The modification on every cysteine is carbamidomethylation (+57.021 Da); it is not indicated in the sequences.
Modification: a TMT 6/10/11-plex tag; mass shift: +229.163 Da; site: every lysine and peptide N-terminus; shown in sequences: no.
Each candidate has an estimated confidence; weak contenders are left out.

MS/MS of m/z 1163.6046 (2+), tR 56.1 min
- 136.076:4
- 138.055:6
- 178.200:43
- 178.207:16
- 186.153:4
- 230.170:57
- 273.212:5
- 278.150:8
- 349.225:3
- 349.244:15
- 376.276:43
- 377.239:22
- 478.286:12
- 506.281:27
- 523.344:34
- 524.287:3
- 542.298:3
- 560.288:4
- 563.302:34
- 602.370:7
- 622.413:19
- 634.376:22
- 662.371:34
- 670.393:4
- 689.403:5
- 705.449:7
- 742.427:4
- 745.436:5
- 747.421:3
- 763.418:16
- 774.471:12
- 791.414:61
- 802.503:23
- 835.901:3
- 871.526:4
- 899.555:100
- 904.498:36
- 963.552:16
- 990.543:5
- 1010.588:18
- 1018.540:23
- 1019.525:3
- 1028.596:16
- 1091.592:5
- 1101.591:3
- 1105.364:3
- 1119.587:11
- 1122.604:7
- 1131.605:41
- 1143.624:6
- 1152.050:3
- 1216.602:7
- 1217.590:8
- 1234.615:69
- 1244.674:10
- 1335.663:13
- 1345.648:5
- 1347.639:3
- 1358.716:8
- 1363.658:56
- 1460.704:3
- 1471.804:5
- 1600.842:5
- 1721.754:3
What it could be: {"FEGVELNTDEPPM(ox)VFK": "very strong, 99%"}
Calculated mass: 2325.1968 Da | Explained intensity: 82% | Cleavages seen: 14 of 15 | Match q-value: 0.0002 | Organism: Mus musculus | Neutral mass: 2325.195 Da | Stretches of unproven order: P12-M13
Labelled peaks: whole tag (230.170), a1 (349.244), y1 (376.276), b1 (377.239), a2 (478.286), b2 (506.281), y2 (523.344), b3 (563.302), y3 (622.413), a4 (634.376), b4 (662.371), y4-CH4SO (705.449), a5 (763.418), b5 (791.414), y5-CH4SO (802.503), y6-CH4SO (899.555), b6 (904.498), y6 (963.552), a7 (990.543), b7 (1018.540), y7-CH4SO (1028.596), a8 (1091.592), b8 (1119.587), parent-CH4SO++ (1131.605), y8-CH4SO (1143.624), b9-H2O (1216.602), b9-NH3 (1217.590), b9 (1234.615), y9-CH4SO (1244.674), a10 (1335.663), b10-H2O (1345.648), y10-CH4SO (1358.716), b10 (1363.658), b11 (1460.704), y11-CH4SO (1471.804), y12-CH4SO (1600.842)

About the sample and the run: The sample was prepared from Mus musculus. Protease: trypsin. Fragment spectra were generated by HCD and measured on Orbitrap Fusion Lumos.